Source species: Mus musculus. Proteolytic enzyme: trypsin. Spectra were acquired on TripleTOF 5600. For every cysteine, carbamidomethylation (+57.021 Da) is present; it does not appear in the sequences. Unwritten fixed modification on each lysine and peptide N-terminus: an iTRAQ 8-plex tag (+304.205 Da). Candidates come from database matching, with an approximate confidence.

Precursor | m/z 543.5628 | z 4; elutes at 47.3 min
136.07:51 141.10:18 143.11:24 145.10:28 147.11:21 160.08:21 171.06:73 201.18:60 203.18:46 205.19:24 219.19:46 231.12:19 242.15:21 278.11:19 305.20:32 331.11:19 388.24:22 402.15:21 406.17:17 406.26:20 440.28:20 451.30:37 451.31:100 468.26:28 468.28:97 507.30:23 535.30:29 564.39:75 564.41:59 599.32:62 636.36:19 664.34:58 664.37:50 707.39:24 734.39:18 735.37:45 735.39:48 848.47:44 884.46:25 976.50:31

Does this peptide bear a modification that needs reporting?
No modification to report.

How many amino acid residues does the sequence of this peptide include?
The peptide is 13 residues long.

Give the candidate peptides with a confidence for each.
TEEALQLYNQIIK
Match probability: 0.99

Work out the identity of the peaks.
immonium Y 136.07, internal YNQ 406.17, b1 406.26, y1 451.31, a2 507.30, b2 535.30, y2 564.41, a3 636.36, b3 664.34, a4 707.39, b4 735.39, b5 848.47

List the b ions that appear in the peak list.
b1, b2, b3, b4 and b5.

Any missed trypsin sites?
There are none.

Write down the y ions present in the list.
y1 and y2.

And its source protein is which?
Signal recognition particle subunit SRP72 (Srp72, F8VQC1), residues 242 to 254.